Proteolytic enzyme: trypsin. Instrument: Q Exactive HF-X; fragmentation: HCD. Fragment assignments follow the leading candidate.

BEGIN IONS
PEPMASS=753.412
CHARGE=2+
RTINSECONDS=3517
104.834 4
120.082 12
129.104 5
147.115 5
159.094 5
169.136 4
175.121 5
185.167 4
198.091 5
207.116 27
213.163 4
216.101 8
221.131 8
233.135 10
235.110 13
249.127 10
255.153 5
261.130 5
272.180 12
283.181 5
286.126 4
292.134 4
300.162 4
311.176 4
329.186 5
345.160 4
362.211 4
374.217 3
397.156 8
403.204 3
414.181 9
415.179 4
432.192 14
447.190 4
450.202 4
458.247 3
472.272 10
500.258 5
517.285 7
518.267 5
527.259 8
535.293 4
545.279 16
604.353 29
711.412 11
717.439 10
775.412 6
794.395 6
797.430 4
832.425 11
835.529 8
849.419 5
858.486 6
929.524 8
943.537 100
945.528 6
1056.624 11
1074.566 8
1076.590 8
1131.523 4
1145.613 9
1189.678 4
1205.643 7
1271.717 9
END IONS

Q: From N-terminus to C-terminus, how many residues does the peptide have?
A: Peptide length = 15 residues.

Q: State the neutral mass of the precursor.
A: (m/z − 1.00728) × 2 = 1504.809 Da.

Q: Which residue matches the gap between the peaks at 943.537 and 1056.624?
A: The difference is 113.087, which corresponds to leucine or isoleucine (L/I), residue mass 113.084.

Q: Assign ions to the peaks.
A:
147.115: y1+ +K
604.353: y6+
717.439: y7+ +L
943.537: y9+ +PE
472.272: y9++
1056.624: y10+ +L
1271.717: y13+ +GGT
235.110: b2+ +SF
292.134: b3+ +G
450.202: b5+ +GT
129.104: y1-H2O+
432.192: b5-H2O+
545.279: b6-H2O+
207.116: a2+
198.091: internal GGT-H2O
216.101: internal GGT
329.186: internal GGTL
458.247: internal PFGGV
120.082: Imm-F

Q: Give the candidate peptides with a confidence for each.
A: SFGGTLPELPFGGVK
Conf.: confident
Not ruled out: -